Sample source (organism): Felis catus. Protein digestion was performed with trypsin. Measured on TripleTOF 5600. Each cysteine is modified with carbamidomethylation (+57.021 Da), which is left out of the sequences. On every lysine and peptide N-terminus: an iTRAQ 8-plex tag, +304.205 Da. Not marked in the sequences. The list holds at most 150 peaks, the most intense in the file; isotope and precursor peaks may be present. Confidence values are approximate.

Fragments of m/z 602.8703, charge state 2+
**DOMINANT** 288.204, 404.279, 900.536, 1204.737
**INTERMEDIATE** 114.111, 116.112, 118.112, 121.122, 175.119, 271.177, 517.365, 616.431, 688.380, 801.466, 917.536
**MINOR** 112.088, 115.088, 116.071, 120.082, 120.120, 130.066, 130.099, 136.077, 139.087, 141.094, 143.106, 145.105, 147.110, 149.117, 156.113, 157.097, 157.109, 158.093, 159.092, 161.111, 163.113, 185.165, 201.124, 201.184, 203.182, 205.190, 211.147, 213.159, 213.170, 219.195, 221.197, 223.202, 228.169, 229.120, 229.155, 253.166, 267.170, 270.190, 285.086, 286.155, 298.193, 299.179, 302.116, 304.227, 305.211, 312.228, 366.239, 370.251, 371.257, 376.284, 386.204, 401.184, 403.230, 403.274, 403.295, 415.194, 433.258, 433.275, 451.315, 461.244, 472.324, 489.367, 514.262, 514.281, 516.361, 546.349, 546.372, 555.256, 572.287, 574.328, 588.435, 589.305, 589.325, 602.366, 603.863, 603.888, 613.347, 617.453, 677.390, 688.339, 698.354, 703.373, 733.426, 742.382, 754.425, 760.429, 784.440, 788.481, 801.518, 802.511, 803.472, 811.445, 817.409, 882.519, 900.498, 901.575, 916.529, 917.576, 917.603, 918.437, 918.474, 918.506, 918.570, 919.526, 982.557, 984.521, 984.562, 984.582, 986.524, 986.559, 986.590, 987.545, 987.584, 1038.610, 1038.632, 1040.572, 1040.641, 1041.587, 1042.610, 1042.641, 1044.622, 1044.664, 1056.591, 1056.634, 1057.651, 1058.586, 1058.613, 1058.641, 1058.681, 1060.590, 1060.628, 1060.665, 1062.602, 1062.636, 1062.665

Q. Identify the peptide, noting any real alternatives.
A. VLVWDLR (99%)

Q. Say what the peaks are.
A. 112.088 is R-NH3 immonium | 114.111 is tag reporter | 116.112 is tag reporter | 118.112 is tag reporter | 120.120 is tag reporter | 121.122 is tag reporter | 157.109 is y1-H2O | 158.093 is y1-NH3 | 159.092 is W immonium | 175.119 is y1 | 185.165 is internal LV-CO | 201.124 is internal DL-CO | 213.159 is internal LV | 229.120 is internal DL | 270.190 is y2-H2O | 271.177 is y2-NH3 | 286.155 is y4-H2O++ | 288.204 is y2 | 302.116 is internal WD | 305.211 is cleaved tag | 376.284 is a1 | 386.204 is y3-NH3 | 401.184 is internal VWD | 403.230 is y3 | 404.279 is b1 | 489.367 is a2 | 514.262 is internal LVWD | 517.365 is b2 | 572.287 is y4-NH3 | 588.435 is a3 | 589.305 is y4 | 616.431 is b3 | 688.380 is y5 | 784.440 is y6-NH3 | 801.466 is y6 | 802.511 is b4 | 917.536 is b5 | 1204.737 is precursor